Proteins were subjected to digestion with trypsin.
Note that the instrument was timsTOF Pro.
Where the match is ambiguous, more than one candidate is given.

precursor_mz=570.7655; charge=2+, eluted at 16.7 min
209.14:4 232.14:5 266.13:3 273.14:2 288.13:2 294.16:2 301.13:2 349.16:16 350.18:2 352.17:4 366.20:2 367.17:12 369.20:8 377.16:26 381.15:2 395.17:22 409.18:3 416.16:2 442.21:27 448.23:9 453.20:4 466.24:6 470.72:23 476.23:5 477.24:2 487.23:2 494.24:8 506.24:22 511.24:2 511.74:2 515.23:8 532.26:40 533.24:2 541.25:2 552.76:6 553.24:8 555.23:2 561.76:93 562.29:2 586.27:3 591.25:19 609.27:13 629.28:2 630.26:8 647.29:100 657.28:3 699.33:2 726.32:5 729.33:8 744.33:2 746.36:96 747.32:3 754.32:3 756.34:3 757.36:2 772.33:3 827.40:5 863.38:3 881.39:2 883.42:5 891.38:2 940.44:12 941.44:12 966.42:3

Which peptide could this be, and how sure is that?
EAGHVDYHGR
Probability: 99%
Close rivals: none

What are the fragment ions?
y2 at 232.14, y3 at 369.20, y4 at 532.26, y5 at 647.29, y6 at 746.36, y7 at 883.42, y7^2 at 442.21, y8 at 940.44, y8^2 at 470.72, y9^2 at 506.24, b4 at 395.17, b5 at 494.24, b6 at 609.27, b7 at 772.33, b9 at 966.42, y4-NH3 at 515.23, y5-H2O at 629.28, y5-NH3 at 630.26, y6-NH3 at 729.33, b4-H2O at 377.16, b5-H2O at 476.23, b6-H2O at 591.25, b7-H2O at 754.32, b8-H2O at 891.38, a4 at 367.17, a5 at 466.24, prec-H2O^2 at 561.76, internal AGH at 266.13, internal YH-CO at 273.14, internal GHV at 294.16, internal YH at 301.13, internal GHVD at 409.18, internal DYH at 416.16, y8 13C at 941.44